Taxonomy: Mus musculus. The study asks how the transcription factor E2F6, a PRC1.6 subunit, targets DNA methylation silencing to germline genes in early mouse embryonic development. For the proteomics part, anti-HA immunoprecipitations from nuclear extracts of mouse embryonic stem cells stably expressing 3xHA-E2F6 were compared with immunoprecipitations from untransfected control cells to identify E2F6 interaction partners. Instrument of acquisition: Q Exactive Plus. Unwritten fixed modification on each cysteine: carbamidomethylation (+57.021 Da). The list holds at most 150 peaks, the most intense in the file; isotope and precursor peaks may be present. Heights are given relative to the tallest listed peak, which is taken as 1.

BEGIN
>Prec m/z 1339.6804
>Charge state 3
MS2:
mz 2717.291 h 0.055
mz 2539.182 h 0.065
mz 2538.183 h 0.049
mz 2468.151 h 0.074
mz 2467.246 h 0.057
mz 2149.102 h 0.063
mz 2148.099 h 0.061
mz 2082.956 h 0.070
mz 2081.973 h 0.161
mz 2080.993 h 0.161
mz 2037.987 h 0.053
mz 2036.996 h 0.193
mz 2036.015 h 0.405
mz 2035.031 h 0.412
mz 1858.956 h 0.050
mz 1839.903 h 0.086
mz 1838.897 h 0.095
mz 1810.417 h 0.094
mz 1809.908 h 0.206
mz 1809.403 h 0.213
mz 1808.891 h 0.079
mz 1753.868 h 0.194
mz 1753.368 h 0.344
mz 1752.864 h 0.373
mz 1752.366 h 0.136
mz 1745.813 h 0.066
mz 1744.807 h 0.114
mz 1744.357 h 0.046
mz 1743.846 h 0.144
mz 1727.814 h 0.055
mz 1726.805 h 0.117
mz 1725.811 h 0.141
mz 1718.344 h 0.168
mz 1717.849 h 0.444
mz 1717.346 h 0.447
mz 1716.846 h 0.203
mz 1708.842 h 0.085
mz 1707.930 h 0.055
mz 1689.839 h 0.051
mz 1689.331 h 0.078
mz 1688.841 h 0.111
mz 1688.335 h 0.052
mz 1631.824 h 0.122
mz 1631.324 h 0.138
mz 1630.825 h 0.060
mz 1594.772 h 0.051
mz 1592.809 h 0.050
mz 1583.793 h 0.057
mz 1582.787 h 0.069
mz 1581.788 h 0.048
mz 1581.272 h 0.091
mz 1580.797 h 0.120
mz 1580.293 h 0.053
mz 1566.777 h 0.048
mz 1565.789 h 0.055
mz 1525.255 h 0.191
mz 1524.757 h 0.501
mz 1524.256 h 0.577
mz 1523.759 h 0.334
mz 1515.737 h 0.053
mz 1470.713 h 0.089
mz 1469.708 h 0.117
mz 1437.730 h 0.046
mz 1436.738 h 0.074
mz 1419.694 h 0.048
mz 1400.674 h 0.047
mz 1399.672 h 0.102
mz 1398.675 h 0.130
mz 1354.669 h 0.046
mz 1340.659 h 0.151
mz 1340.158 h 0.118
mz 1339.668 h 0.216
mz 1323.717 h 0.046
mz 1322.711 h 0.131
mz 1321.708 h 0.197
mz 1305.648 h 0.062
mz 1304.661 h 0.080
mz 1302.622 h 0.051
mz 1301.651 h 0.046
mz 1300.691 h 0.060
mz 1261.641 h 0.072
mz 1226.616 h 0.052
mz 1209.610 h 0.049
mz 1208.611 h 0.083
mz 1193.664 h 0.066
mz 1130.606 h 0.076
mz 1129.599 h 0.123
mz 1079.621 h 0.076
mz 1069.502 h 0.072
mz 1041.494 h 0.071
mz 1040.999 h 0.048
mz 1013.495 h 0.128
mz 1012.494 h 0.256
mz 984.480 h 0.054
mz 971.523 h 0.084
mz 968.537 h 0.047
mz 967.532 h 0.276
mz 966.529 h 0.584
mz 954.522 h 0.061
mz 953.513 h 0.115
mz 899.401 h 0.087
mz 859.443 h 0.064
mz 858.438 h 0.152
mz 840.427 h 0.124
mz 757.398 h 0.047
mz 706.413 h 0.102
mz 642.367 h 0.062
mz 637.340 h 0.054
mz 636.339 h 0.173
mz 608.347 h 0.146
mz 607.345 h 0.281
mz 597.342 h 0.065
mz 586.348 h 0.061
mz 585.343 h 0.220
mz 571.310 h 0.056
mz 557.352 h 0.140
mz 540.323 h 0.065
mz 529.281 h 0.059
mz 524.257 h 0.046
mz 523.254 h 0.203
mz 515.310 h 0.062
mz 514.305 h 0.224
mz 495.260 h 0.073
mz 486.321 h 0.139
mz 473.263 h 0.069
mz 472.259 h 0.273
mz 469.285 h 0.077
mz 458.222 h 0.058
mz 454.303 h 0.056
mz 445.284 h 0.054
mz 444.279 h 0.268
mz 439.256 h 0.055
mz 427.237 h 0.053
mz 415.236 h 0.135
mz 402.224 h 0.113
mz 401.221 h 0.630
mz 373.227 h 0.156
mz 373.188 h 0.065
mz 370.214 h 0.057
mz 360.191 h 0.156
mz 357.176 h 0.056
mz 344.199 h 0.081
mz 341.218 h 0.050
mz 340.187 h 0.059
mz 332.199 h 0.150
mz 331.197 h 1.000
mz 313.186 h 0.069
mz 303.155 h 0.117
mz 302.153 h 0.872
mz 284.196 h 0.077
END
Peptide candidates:
1) GIMVLAGDTLPIEVYCHLPVLCEDQNLPYVYIPSK	99%
Calculated mass: 4016.0138 Da
Mass error: +1.4 ppm
Bonds covered: 22 of 34
Protein match: H/ACA ribonucleoprotein complex subunit 2 (Nhp2, Q9CRB2)
Organism: Mus musculus
Observed mass: 4016.019 Da
Stretches of unproven order: G1-M3, P11-H17, P19-V20, P28-Y29, P33-K35
Interpreted peaks:
  331.20 y3
  444.28 y4
  607.35 y5
  706.41 y6
  966.53 y8
  1079.62 y9
  1193.66 y10
  1321.71 y11
  1436.74 y12
  1565.79 y13
  1725.81 y14
  1838.90 y15
  2035.03 y17
  2148.10 y18
  1523.76 y25 2+
  1580.29 y26 2+
  1630.83 y27 2+
  1688.34 y28 2+
  1716.85 y29 2+
  1752.37 y30 2+
  1808.89 y31 2+
  302.15 b3
  401.22 b4
  514.31 b5
  585.34 b6
  642.37 b7
  757.40 b8
  858.44 b9
  971.52 b10
  1226.62 b22 2+
  1469.71 b26 2+
  313.19 y3-H2O
  1743.85 y30-NH3 2+
  840.43 b9-H2O
  953.51 b10-H2O
  373.23 a4
  557.35 a6
  1339.67 parent 3+
  284.20 VLA internal
  340.19 PIE internal
  341.22 VLAG internal
  344.20 IMV internal
  357.18 LAGD internal
  360.19 PYV internal
  373.19 VLC internal
  415.24 MVLA internal
  439.26 PIEV internal
  523.25 PYVY internal
  636.34 PYVYI internal
  303.16 b3 M+1
  332.20 y3 M+1
  402.22 b4 M+1
  445.28 y4 M+1
  515.31 b5 M+1
  524.26 PYVY internal M+1
  586.35 b6 M+1
  608.35 y5 M+1
  637.34 PYVYI internal M+1
  859.44 b9 M+1
  954.52 b10-H2O M+1
  967.53 y8 M+1
  968.54 y8 M+2
  1322.71 y11 M+1
  1323.72 y11 M+2
  1437.73 y12 M+1
  1524.26 y25 2+ M+1
  1524.76 y25 2+ M+2
  1525.26 y25 2+ M+3
  1566.78 y13 M+1
  1580.80 y26 2+ M+1
  1631.32 y27 2+ M+1
  1631.82 y27 2+ M+2
  1688.84 y28 2+ M+1
  1689.33 y28 2+ M+2
  1689.84 y28 2+ M+3
  1717.35 y29 2+ M+1
  1717.85 y29 2+ M+2
  1718.34 y29 2+ M+3
  1726.81 y14 M+1
  1727.81 y14 M+2
  1744.36 y30-NH3 2+ M+1
  1752.86 y30 2+ M+1
  1753.37 y30 2+ M+2
  1753.87 y30 2+ M+3
  1809.40 y31 2+ M+1
  1809.91 y31 2+ M+2
  1810.42 y31 2+ M+3
  1839.90 y15 M+1
  2036.02 y17 M+1
  2037.00 y17 M+2
  2037.99 y17 M+3
  2149.10 y18 M+1